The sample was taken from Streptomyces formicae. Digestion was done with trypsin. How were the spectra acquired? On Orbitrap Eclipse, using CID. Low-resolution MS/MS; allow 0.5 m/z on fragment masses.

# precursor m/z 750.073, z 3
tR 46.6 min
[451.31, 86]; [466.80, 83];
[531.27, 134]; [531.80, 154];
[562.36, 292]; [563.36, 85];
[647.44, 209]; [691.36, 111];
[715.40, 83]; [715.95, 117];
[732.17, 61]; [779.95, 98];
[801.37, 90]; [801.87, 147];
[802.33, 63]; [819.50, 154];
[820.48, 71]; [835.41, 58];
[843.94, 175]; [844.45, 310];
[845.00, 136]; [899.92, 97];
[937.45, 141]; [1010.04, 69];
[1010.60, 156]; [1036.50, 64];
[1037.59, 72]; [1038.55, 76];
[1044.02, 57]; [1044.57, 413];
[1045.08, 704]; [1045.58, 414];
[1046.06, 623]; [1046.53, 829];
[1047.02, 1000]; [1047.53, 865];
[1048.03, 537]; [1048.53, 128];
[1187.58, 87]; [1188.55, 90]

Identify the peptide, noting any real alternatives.
(tmtpro)-AADEQPAAEEREPVK(tmtpro) (99%)

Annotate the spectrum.
y1 451.31
y3 647.44
y5 2+ 466.80
y6 2+ 531.27
y10 2+ 715.40
y12 2+ 843.94
y14 2+ 937.45
b3 562.36
b4 691.36
b5 819.50
b9 1187.58
b12 2+ 801.87
b14 2+ 899.92
y6-NH3 1044.57
b3 isotope 563.36
b5 isotope 820.48

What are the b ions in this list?
b3, b4, b5, b9, b12 and b14.

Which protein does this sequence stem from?
Ribonuclease E (KY5_2715c, A0A291Q8D8), residues 344 to 358.

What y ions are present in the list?
y1, y3, y5, y6, y10, y12 and y14.

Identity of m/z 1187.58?
You are looking at b9 at m/z 1187.58, which corresponds to the first 9 residues (AADEQPAAE), charge 1+.